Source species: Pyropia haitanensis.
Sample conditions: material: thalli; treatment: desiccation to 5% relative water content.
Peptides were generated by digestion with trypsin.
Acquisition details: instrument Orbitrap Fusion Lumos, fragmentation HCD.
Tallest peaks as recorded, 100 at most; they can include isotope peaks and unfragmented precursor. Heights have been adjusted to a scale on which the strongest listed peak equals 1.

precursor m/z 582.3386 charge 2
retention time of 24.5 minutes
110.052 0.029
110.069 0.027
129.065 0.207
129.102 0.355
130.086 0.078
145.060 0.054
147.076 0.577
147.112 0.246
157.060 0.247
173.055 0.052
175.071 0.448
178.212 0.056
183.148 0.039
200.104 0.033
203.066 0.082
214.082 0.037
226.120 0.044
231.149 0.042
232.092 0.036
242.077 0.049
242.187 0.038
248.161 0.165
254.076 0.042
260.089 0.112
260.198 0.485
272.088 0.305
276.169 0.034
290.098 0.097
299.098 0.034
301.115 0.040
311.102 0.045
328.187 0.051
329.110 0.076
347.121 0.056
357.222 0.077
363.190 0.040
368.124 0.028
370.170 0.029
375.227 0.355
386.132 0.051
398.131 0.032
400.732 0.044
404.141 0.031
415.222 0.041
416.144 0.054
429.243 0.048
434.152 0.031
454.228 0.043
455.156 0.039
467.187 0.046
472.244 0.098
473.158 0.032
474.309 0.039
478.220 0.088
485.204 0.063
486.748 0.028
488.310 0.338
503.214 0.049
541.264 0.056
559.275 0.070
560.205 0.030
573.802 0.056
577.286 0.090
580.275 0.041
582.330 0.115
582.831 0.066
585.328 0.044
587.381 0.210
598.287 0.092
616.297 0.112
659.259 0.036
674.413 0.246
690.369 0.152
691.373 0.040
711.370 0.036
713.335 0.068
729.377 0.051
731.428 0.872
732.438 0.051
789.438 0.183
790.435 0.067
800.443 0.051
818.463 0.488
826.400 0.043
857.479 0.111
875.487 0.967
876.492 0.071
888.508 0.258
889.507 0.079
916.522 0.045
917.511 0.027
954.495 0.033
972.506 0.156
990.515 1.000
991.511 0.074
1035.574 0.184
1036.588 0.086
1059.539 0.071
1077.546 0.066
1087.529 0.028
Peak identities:
- 129.102: y1-H2O
- 130.086: y1-NH3
- 147.112: y1
- 248.161: y2
- 276.169: b2
- 363.190: y3
- 474.309: b4
- 478.220: y4
- 559.275: y5-H2O
- 577.286: y5
- 690.369: y6
- 691.373: y6 13C
- 789.438: y7
- 790.435: y7 13C
- 888.508: y8
- 889.507: y8 13C
- 916.522: b8
- 1035.574: y9
Best match: KFVVIVDDTK (confident)
Modified residues: none
Formula: C54H90N12O16
Mass error: +2.5 ppm
Explained intensity: 17%
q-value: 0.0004
Observed mass: 1162.663 Da
Order not fixed by the main ion series: none
Likely also present: SSDGSGSVLDIK [z=2] - b2 175.071, y2 260.198, b3 290.098, b4 347.121, y3 375.227, b5 434.152, y4 488.310, y5 587.381, y6 674.413, y7 731.428, y8 818.463, y9 875.487, y10 990.515, y11 1077.546